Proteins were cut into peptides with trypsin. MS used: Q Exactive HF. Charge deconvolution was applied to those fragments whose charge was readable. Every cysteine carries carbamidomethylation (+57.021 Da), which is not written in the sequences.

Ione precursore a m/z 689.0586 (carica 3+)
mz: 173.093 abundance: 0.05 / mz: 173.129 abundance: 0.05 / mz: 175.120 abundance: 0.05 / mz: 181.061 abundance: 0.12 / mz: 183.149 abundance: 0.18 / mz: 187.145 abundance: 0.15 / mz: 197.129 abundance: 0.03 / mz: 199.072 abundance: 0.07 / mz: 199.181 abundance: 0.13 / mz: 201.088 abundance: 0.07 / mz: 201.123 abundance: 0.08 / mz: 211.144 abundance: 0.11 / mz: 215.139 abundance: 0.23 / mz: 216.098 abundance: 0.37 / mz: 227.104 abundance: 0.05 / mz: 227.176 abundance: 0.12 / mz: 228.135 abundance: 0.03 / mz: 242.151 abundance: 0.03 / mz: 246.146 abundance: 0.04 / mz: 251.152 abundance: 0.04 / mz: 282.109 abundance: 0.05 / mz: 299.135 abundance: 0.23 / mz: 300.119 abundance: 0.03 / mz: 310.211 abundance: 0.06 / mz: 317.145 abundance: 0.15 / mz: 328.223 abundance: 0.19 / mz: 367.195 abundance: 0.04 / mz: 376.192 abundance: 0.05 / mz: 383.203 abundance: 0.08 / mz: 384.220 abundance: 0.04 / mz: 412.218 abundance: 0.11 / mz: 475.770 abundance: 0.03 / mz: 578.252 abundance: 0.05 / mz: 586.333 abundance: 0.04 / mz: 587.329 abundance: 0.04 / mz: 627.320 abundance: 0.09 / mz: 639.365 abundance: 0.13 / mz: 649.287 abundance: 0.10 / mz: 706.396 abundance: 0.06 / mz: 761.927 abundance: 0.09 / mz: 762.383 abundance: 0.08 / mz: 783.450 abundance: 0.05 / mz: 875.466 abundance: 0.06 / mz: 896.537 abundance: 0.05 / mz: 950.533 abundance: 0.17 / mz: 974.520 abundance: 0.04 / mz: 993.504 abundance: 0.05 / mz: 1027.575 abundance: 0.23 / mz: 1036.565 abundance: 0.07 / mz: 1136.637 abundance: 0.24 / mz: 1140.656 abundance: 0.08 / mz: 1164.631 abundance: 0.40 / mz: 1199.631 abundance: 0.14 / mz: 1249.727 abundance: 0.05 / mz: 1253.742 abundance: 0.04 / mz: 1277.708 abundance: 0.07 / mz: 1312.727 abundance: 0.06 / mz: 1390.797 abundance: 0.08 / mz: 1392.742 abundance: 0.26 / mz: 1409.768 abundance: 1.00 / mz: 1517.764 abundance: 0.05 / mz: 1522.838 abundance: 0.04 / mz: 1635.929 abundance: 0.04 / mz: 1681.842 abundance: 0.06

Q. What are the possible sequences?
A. SQTIILPIYGRPVPFHIN - 98%

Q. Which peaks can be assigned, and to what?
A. 246.15 = y2, 383.20 = y3, 627.32 = y5, 1036.57 = y9, 1199.63 = y10, 1312.73 = y11, 1409.77 = y12, 1522.84 = y13, 761.93 = y13^2, 1635.93 = y14, 216.10 = b2, 317.15 = b3, 228.14 = y2-18, 1392.74 = y12-17, 199.07 = b2-17, 299.14 = b3-18, 300.12 = b3-17, 412.22 = b4-18, 639.37 = b6-17, 183.15 = internal LP-28, 187.15 = internal TI-28, 197.13 = internal PV, 199.18 = internal II-28, 211.14 = internal LP, 215.14 = internal TI, 227.18 = internal II, 251.15 = internal HI, 310.21 = internal TII-18, 328.22 = internal TII, 587.33 = internal PIYGR